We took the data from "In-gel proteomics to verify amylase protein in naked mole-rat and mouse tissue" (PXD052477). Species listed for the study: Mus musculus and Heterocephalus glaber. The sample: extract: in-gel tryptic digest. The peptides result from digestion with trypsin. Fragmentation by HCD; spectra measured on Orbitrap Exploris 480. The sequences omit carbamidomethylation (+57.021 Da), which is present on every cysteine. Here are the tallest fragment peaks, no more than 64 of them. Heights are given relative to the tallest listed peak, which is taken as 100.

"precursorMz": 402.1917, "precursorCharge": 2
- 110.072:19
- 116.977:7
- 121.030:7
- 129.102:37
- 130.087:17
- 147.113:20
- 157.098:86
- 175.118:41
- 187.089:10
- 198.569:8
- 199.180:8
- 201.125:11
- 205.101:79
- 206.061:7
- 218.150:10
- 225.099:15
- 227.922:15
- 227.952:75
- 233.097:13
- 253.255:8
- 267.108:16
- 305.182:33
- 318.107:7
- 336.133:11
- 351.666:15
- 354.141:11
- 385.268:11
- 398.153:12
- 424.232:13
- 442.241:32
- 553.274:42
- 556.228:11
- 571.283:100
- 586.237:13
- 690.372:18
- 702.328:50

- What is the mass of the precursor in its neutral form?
  802.369 Da. Working: subtract the proton mass 1.00728 from the m/z, then multiply by 2.

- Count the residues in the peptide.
  7 residues long.

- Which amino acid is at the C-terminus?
  Residue: lysine (K).

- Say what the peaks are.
  110.072: Imm-H; 129.102: y1-18; 130.087: y1-17; 147.113: y1; 201.125: y2-17; 205.101: a2; 218.150: y2; 225.099: internal HS; 233.097: b2; 267.108: internal EH; 305.182: y3; 336.133: internal EHS-18; 351.666: y6^2; 354.141: internal EHS; 398.153: internal MEH; 424.232: y4-18; 442.241: y4; 553.274: y5-18; 571.283: y5; 702.328: y6

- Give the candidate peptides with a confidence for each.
  TMEHSAK (confidence 0.99)

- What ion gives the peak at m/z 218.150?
  m/z 218.150 corresponds to y2, i.e. the last 2 residues (AK), charge 1+.

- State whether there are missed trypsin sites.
  No missed sites.

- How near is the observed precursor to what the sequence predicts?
  theoretical_mz=402.1894; error=+5.6 ppm.